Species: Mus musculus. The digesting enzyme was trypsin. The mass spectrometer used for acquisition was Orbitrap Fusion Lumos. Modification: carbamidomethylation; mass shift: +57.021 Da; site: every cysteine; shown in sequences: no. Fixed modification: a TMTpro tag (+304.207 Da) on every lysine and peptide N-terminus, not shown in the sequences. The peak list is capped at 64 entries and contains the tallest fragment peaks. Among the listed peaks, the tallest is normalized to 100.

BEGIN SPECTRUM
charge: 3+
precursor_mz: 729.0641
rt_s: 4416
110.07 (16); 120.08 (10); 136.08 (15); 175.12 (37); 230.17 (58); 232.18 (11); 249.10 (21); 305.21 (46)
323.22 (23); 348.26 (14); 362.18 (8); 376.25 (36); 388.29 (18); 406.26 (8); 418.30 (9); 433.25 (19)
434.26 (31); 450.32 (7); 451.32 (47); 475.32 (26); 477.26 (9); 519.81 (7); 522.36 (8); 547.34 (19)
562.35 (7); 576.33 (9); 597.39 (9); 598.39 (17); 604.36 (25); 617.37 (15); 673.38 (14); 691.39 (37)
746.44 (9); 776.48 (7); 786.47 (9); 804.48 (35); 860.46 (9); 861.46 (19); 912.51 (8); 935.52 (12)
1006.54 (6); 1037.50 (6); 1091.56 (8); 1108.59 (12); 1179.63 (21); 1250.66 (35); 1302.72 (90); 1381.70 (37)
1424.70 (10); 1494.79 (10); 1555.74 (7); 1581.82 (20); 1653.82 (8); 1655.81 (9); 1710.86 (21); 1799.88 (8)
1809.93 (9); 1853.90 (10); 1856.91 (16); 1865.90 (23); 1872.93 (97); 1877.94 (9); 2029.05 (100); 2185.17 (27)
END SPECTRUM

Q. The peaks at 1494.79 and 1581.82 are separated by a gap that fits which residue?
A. Peak-to-peak difference 87.03; matches serine (S), residue mass 87.03.

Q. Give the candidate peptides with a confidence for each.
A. AVESLMAANEEKER, probability 0.99

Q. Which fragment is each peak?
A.
ion	m/z
cleaved tag	305.21
y(9)	1381.70
y(1)	175.12
b(4)	691.39
b(1)	376.25
b(5)	804.48
y(8)	1250.66
p	2185.17
b(2)	475.32
b(3)	604.36
y(7)	1179.63
y(12)	1710.86
y(11)	1581.82
y(4)^2	433.25
b(4)-18	673.38
a(1)	348.26
b(6)	935.52
y(6)	1108.59
y(10)	1494.79
y(13)	1809.93
b(5)-18	786.47
y(6)-17	1091.56
a(5)	776.48

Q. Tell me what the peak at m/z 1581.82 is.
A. m/z 1581.82 is identified as y(11), representing the last 11 residues (SLMAANEEKER), charge 1+.

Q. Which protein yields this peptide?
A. Liprin-beta-1 (Ppfibp1, Q8C8U0), residues 280 to 293.

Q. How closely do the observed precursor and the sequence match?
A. The computed m/z is 729.0641; the error is therefore 0.0 ppm.